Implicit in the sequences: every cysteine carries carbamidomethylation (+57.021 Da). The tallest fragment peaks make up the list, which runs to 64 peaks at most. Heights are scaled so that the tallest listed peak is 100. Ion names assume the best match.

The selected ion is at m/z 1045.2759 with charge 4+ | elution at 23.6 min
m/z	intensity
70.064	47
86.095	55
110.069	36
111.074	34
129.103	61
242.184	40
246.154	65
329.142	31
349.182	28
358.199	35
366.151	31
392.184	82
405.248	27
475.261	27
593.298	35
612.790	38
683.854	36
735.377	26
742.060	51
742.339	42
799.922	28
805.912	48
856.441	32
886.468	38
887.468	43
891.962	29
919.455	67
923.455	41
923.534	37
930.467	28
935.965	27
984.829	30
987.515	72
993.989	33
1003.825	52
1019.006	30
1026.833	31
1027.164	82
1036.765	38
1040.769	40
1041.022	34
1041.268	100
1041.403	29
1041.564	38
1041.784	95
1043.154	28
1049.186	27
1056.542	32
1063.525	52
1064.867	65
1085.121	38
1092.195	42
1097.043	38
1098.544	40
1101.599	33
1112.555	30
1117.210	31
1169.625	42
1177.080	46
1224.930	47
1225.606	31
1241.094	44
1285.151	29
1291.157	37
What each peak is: 70.064 is imm. P | 86.095 is imm. L/I | 110.069 is imm. H | 242.184 is b_2+ | 246.154 is y_2+ | 329.142 is internal QAE | 405.248 is b_3+ | 683.854 is y_13++ | 735.377 is b_13++ | 799.922 is b_14++ | 805.912 is y_15++ | 856.441 is y_16++ | 886.468 is y_9+ | 987.515 is y_10+ | 993.989 is y_18++ | 1003.825 is y_27+++ | 1019.006 is b_18-H2O++ | 1026.833 is b_26+++ | 1027.164 is b_26+++ 13C | 1040.769 is prec-H2O++++ | 1041.022 is prec-NH3++++ | 1041.268 is prec-NH3++++ 13C | 1056.542 is b_9+ | 1117.210 is b_29+++ | 1169.625 is b_10+ | 1224.930 is y_33+++ | 1225.606 is b_21-NH3++ | 1241.094 is y_22++
Candidate sequences:
1. IKYTHNEAVITQAEVEEVHQFTPFHEITGGNAIVEAR	strong
PTMs: none | Molecular formula: C186H285N51O59 | Precursor error: -3.0 ppm | Matched intensity: 45% | Cleavages seen: 17 of 36 | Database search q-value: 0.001 | Observed mass: 4177.074 Da

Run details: Proteolysis: trypsin. Note that fragmentation was by CID.